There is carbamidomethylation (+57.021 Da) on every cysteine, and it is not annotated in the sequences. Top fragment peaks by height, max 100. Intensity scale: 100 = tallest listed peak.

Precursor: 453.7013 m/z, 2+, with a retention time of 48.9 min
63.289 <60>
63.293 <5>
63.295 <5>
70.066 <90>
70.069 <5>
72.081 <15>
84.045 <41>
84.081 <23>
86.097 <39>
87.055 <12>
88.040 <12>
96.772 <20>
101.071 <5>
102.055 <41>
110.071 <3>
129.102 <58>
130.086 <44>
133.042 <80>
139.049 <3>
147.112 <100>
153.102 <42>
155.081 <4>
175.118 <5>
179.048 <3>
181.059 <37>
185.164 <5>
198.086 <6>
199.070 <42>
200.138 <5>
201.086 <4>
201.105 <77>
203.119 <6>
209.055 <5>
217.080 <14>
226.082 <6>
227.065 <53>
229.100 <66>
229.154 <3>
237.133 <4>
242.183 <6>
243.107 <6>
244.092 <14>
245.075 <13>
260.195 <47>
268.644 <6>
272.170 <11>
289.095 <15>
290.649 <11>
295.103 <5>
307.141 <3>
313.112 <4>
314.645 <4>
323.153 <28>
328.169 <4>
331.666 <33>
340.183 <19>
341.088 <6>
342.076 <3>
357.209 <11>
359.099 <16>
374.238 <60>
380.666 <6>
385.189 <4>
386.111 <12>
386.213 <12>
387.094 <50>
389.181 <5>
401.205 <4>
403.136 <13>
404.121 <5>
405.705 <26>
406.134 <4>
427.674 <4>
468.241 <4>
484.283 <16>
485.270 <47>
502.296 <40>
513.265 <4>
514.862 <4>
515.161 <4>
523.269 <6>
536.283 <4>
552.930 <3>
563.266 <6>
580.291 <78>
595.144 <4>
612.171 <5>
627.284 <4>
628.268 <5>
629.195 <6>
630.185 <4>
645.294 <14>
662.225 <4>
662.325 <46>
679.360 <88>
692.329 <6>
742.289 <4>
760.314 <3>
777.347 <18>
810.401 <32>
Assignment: EDCQNLK
Confidence: 0.99
Alternatives: none found
Modified residues: only the fixed ones; Monoisotopic mass: 905.3913 Da; Bond coverage: 6 of 6; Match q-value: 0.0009; Measured neutral mass: 905.388 Da; Residues whose order the peaks leave open: none
Identified fragments:
147.112  y1
260.195  y2
374.238  y3
502.296  y4
662.325  y5
331.666  y5 2+
777.347  y6
389.181  y6 2+
245.075  b2
129.102  y1-H2O
130.086  y1-NH3
242.183  y2-H2O
357.209  y3-NH3
484.283  y4-H2O
485.270  y4-NH3
645.294  y5-NH3
323.153  y5-NH3 2+
380.666  y6-NH3 2+
227.065  b2-H2O
387.094  b3-H2O
629.195  b5-H2O
630.185  b5-NH3
102.055  a1
217.080  a2
403.136  internal CQN
404.121  internal DCQ
84.045  imm(E-H2O)
84.081  imm(K-NH3)
86.097  imm(L/I)
87.055  imm(N)
88.040  imm(D)
101.071  imm(Q)
133.042  imm(C(cam))

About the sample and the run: Protein cleavage by trypsin. Which instrument and fragmentation? Q Exactive and HCD.